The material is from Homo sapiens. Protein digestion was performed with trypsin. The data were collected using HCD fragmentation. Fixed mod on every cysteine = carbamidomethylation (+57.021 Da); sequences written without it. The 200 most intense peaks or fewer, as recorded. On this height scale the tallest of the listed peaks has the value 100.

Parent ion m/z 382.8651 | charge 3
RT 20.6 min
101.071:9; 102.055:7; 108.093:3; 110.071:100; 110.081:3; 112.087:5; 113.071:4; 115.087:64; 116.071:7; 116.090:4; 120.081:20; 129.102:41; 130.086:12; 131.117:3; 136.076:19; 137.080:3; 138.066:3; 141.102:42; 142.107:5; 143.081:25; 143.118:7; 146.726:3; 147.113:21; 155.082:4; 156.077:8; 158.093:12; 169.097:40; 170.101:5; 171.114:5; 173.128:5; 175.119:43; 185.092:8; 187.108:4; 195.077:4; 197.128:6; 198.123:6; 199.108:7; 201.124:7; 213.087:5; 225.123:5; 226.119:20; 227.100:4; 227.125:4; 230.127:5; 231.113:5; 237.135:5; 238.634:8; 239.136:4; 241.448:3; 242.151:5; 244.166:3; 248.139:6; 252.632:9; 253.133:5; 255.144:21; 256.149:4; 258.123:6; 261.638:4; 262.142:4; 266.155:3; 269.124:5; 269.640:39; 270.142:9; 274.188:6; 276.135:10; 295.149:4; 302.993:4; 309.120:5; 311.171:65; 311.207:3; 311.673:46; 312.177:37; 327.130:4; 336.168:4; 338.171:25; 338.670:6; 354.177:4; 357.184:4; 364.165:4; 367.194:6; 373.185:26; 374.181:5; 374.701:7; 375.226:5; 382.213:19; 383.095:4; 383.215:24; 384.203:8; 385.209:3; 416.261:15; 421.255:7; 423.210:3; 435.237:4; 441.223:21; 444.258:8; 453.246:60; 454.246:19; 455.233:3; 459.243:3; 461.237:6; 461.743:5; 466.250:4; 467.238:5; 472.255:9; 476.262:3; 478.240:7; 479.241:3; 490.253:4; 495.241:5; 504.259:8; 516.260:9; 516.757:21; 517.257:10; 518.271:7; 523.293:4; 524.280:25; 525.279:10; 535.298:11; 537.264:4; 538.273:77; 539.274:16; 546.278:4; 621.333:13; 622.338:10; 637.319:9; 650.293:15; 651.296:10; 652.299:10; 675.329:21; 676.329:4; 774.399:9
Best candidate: PQFVHPEHR, probability 0.99
PTMs: none
Molecular formula: C52H75N17O13
Monoisotopic mass: 1145.5730 Da
Precursor error: +0.4 ppm
Intensity explained: 35%
Bond coverage: 6 of 8
Organism: Homo sapiens
Specificity: one end was not made by the enzyme
Assigned peaks: 110.071 (immonium H), 538.273 (y_4), 175.119 (y_1), 269.640 (y_4^2), 373.185 (b_3), 338.171 (y_5^2), 441.223 (y_3), 675.329 (y_5), 516.757 (y_8-NH3^2), 226.119 (b_2), 120.081 (immonium F), 539.274 (y_4 M+1), 158.093 (y_1-NH3), 517.257 (y_8-NH3^2 M+1), 516.260 (y_8-H2O^2), 270.142 (y_4^2 M+1), 472.255 (b_4), 101.071 (immonium Q), 774.399 (y_6), 444.258 (a_4), 384.203 (internal-FVH), 102.055 (immonium E), 461.237 (y_7^2), 338.670 (y_5^2 M+1), 198.123 (a_2), 461.743 (y_7^2 M+1), 112.087 (immonium R-NH3), 295.149 (y_2-NH3), 676.329 (y_5 M+1), 455.233 (b_4-NH3), 423.210 (y_3-H2O), 385.209 (internal-FVH M+1)